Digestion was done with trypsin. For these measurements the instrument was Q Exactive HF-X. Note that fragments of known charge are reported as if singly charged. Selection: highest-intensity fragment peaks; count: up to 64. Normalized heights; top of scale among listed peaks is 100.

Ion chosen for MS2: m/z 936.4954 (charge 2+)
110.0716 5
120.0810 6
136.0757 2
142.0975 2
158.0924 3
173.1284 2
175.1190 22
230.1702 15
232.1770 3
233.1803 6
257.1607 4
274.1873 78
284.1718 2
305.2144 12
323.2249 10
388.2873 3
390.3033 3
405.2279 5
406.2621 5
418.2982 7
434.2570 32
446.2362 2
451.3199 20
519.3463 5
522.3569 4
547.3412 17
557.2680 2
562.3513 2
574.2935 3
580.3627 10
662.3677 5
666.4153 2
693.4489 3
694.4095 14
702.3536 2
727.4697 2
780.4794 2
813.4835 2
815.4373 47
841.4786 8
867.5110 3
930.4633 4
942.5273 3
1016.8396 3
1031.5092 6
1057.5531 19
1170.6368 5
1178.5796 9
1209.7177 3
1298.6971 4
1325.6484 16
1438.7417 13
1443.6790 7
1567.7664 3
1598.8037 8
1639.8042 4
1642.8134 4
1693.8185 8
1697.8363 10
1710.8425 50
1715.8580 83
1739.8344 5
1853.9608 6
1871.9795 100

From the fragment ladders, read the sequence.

At charge 2+, a precursor m/z of 936.4954 gives a neutral mass of 1870.976 Da.

Beginning at water plus a proton (19.018), read the y ions from the C-terminus:
y1 175.1190: +156.1012 = R
y2 274.1873: +99.0683 = V
y4 446.2362: +172.0489 = possibly D + G
y5 574.2935: +128.0573 = Q
y6 702.3536: +128.0601 = Q
y7 815.4373: +113.0837 = L/I
y8 930.4633: +115.0260 = D
y9 1031.5092: +101.0459 = T
y10 1178.5796: +147.0704 = F
y11 1325.6484: +147.0688 = F
y12 1438.7417: +113.0933 = L/I
Last y ion to whole peptide (MH+): 433.24 = E with the terminal +304.21

b fragments, read from the N-terminus, starting with one proton (1.007):
b1 434.2570: +433.2497 = E with the terminal +304.21
b2 547.3412: +113.0842 = L/I
b3 694.4095: +147.0683 = F
b4 841.4786: +147.0691 = F
b5 942.5273: +101.0487 = T
b6 1057.5531: +115.0258 = D
b7 1170.6368: +113.0837 = L/I
b8 1298.6971: +128.0603 = Q
b 1598.8037: +300.1066 = possibly H + Y, or N + W
Taking water and the last b ion from MH+ leaves 255.17 = possibly R + V

From these steps alone: [TMTpro]-ELFFTDLQQ[172.0489 Da]VR. L stands for leucine or isoleucine, which have the same mass.

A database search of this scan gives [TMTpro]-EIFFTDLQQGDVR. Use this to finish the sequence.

The gap of 172.0489 is GD, calculated 172.048.
Calculated mass 1870.975 Da; observed 1870.976 Da.

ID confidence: 0.99
Peak annotations:
175.1190  y1
274.1873  y2
446.2362  y4
574.2935  y5
702.3536  y6
815.4373  y7
930.4633  y8
1031.5092  y9
1178.5796  y10
1325.6484  y11
1438.7417  y12
434.2570  b1
547.3412  b2
694.4095  b3
841.4786  b4
942.5273  b5
1057.5531  b6
1170.6368  b7
1298.6971  b8
1598.8037  b11
158.0924  y1-NH3
257.1607  y2-NH3
557.2680  y5-NH3
406.2621  a1
519.3463  a2
666.4153  a3
813.4835  a4
1871.9795  p
120.0810  imm. F
305.2144  whole tag